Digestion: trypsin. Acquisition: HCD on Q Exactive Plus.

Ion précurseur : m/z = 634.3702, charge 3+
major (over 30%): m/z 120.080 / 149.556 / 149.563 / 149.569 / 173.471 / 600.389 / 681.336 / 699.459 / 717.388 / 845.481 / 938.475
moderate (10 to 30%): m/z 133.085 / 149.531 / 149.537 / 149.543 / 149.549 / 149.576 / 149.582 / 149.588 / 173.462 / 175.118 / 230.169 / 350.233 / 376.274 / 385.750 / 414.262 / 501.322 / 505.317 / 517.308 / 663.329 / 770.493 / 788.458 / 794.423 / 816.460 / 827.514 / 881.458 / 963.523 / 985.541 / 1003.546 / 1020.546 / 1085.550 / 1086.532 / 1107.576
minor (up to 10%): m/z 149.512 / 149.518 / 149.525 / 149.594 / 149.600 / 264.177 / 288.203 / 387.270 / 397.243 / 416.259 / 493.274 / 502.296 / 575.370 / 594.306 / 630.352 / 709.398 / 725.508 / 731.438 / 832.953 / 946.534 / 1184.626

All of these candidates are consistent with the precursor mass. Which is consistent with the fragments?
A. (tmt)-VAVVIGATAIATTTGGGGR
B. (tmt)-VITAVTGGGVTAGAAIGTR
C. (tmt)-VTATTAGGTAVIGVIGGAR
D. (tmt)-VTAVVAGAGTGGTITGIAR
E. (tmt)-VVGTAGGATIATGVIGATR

D: (tmt)-VTAVVAGAGTGGTITGIAR.

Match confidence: confident, 99%
Fragment ions: 175.118 = y(1), 416.259 = y(4), 517.308 = y(5), 731.438 = y(7), 788.458 = y(8), 845.481 = y(9), 946.534 = y(10), 1003.546 = y(11), 501.322 = b(3), 600.389 = b(4), 699.459 = b(5), 770.493 = b(6), 827.514 = b(7), 985.541 = y(11)-H2O, 493.274 = y(11)-H2O^2+, 1184.626 = y(14)-H2O, 230.169 = whole tag
Apparently also in the isolation window: (tmt)-YGSGSLSGFVSQDVLR [z=3] - 288.203 = y(2), 387.270 = y(3), 502.296 = y(4), 594.306 = b(4), 630.352 = y(5), 681.336 = b(5), 717.388 = y(6), 794.423 = b(6), 881.458 = b(7), 938.475 = b(8), 963.523 = y(8), 1020.546 = y(9), 1107.576 = y(10)